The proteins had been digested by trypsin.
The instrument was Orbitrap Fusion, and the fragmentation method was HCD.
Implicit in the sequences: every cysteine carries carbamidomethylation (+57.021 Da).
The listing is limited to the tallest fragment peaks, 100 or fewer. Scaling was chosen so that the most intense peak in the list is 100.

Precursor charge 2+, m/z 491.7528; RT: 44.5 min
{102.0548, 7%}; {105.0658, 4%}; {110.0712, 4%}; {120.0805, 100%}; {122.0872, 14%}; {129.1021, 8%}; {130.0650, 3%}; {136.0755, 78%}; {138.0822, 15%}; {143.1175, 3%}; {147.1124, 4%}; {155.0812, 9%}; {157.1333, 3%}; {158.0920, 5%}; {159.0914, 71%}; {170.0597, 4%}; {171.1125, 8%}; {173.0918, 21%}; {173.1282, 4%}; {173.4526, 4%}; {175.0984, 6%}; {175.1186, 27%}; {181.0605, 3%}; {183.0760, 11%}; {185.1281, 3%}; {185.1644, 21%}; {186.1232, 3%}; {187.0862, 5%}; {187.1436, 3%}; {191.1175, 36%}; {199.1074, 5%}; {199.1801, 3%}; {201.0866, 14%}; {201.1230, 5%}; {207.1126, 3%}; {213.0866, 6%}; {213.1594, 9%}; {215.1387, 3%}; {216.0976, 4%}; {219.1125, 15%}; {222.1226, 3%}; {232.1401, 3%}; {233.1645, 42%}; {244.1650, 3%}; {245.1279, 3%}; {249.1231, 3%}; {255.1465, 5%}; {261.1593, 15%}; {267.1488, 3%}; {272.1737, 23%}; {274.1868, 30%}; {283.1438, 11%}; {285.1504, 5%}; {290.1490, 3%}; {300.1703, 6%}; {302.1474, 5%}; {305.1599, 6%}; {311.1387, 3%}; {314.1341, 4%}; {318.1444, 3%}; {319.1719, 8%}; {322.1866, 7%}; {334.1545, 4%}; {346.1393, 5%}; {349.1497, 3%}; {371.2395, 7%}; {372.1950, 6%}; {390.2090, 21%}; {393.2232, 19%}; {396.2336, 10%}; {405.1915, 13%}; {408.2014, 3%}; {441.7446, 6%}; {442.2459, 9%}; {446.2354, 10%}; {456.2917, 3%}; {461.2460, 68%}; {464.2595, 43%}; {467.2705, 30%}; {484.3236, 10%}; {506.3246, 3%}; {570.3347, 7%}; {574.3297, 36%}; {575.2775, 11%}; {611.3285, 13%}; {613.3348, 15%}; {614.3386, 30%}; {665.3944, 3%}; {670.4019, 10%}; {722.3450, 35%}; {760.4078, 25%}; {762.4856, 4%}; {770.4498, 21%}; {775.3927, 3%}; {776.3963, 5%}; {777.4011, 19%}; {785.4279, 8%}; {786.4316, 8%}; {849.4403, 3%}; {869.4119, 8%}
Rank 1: LFFEGDVR
Probability correct: 99%
Calculated mass: 981.4920 Da | Precursor mass error: -0.9 ppm | Bond coverage: 6 of 7 | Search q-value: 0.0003 | Precursor neutral mass: 981.491 Da | Order taken from the database: G5-D6
What each peak is:
- 175.1186: y1
- 274.1868: y2
- 446.2354: y4
- 575.2775: y5
- 722.3450: y6
- 869.4119: y7
- 261.1593: b2
- 158.0920: y1-NH3
- 233.1645: a2
- 102.0548: immonium E
- 120.0805: immonium F